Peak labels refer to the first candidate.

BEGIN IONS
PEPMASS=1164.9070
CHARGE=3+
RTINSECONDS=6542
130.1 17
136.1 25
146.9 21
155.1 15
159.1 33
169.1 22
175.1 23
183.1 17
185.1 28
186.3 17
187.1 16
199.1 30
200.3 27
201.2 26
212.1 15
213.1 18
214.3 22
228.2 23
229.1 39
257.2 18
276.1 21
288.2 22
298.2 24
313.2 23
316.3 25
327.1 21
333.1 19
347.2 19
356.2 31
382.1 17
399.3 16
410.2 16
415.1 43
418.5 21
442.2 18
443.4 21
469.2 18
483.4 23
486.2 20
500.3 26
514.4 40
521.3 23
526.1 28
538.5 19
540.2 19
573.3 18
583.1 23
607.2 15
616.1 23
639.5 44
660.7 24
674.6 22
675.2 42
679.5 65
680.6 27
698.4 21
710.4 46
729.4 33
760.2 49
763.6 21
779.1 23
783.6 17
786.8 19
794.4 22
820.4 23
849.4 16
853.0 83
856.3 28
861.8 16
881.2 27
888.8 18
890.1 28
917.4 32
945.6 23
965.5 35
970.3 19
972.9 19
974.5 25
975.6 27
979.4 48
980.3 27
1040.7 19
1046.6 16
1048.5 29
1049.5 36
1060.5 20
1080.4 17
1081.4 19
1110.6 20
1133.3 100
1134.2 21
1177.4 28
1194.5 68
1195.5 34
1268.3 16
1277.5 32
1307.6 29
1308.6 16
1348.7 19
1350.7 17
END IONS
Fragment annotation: 175.1 y1 +R, 276.1 y2 +T, 347.2 y3 +A, 679.5 y6 +C(cam)TA, 794.4 y7 +D, 979.4 y9 +GQ, 1080.4 y10 +T, 1194.5 y11 +N, 1307.6 y12 +I, 169.1 b2 +AP, 316.3 b3 +F, 415.1 b4 +V, 514.4 b5 +V, 1049.5 b10, 1277.5 b12 +LD, 639.5 b12++, 1348.7 b13 +A, 298.2 b3-H2O, 288.2 a3, 680.6 y6 isotope, 980.3 y9 isotope, 1195.5 y11 isotope, 1308.6 y12 isotope
Likeliest peptide: APFVVFSDADLDAAVQGAVAGALINTGQDC(cam)TAATR (confidence 0.99)
Molecular formula: C150H238N42O52S | Precursor mass error: +0.0 ppm | Share of listed intensity explained: 27% | Bonds covered: 16 of 34 | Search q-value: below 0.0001

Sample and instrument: Sampled organism(s): Mycolicibacterium smegmatis. Protein digestion was performed with trypsin. Instrument: Orbitrap Fusion. The fragment scans are low resolution (about ±0.5 m/z).